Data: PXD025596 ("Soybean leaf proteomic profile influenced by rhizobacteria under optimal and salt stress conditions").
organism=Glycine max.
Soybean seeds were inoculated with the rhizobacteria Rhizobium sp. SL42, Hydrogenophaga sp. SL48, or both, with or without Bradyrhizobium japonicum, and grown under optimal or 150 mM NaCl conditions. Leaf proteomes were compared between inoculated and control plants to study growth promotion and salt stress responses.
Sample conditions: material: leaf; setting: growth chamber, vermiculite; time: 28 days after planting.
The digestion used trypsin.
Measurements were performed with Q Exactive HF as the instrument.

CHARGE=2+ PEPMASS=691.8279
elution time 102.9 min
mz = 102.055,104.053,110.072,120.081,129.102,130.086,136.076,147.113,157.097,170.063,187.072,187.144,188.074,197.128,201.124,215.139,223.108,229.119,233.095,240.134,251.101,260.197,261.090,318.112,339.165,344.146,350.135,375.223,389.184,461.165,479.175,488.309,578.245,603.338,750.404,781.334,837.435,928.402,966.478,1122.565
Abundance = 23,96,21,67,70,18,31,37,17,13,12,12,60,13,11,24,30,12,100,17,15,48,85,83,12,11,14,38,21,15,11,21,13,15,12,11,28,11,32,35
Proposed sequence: MEGVESFDIDLK
Confidence: 0.99
Chemical formula: C60H95N13O22S
Calculated monoisotopic mass: 1381.6435 Da
Error: -1.7 ppm
Matched intensity: 74%
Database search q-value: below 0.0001
Residues whose order the peaks leave open: M1-E2
Matched peaks: 102.055 imm. E; 104.053 imm. M; 120.081 imm. F; 129.102 y1-H2O; 130.086 y1-NH3; 147.113 y1; 157.097 int(GV); 187.072 int(EG); 201.124 int(VE-CO); 229.119 int(VE); 233.095 a2; 260.197 y2; 261.090 b2; 318.112 b3; 344.146 int(DID); 350.135 int(SFD); 375.223 y3; 479.175 int(ESFD); 488.309 y4; 603.338 y5; 750.404 y6; 837.435 y7; 966.478 y8; 1122.565 y10